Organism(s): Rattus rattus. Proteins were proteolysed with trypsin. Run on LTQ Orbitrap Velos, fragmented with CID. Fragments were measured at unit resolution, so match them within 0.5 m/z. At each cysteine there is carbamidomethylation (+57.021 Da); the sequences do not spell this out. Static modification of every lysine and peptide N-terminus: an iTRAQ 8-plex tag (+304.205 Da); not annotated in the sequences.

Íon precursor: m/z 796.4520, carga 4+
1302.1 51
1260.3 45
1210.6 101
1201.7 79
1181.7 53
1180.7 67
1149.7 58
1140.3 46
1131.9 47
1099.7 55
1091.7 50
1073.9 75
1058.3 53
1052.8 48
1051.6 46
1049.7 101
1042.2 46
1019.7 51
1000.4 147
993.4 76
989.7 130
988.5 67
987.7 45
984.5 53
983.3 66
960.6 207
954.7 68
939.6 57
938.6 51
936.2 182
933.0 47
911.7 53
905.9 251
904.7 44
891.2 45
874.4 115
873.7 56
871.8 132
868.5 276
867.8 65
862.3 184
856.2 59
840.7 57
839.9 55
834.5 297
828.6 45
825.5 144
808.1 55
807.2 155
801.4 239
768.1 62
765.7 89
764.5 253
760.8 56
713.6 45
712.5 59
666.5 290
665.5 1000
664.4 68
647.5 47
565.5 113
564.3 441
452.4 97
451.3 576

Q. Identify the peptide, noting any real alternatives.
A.
  LFM[Oxidation]LLLEKEEQM[Oxidation]DGTVTLK | firm, 99%

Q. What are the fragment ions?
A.
y1: 451.3
y1 13C: 452.4
y2: 564.3
y3-H2O: 647.5
y3: 665.5
y3 13C: 666.5
y4: 764.5
y4 13C: 765.7
b8++: 807.2
b4: 825.5
b9++: 871.8
b10++: 936.2
b5: 938.6
b11++: 1000.4
y7-H2O: 1019.7
b6: 1051.6
b7: 1180.7
b7 13C: 1181.7
b15++: 1210.6

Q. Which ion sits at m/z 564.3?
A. m/z 564.3 corresponds to y2, i.e. the last 2 residues (LK), charge 1+.

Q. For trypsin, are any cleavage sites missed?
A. Yes: after K8 (1 in all).

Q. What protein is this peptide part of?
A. DNA damage-binding protein 1 (Ddb1, Q9ESW0, Rattus norvegicus), residues 280 to 298.

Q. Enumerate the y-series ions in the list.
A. y1, y2, y3 and y4.